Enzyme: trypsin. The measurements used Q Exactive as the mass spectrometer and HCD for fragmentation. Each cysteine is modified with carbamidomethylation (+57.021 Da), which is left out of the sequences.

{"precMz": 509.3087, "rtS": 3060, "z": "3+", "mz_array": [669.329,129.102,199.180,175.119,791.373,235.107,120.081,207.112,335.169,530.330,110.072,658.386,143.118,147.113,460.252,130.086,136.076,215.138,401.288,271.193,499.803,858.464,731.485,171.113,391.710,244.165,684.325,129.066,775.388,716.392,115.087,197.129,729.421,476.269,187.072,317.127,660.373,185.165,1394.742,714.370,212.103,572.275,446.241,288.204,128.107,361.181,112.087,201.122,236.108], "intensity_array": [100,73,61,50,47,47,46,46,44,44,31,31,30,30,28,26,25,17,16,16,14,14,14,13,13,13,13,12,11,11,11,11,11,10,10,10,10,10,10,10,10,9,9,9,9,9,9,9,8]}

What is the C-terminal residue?
The residue is arginine (R).

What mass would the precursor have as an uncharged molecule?
1524.904 Da, the result of (m/z minus 1.00728) times 3.

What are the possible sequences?
KKQIAVEAQEILR (99%)

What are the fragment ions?
175.119 y1 | 288.204 y2 | 401.288 y3 | 530.330 y4 | 658.386 y5 | 729.421 y6 | 858.464 y7 | 129.102 b2++ | 112.087 imm(R-NH3)

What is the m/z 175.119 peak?
mz=175.119; ion=y1; description=the last residue (R), charge 1+

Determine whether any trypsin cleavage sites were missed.
Missed cleavages: 2; C-terminal to K1 and K2.

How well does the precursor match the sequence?
Expected m/z 509.3069; deviation +3.6 ppm.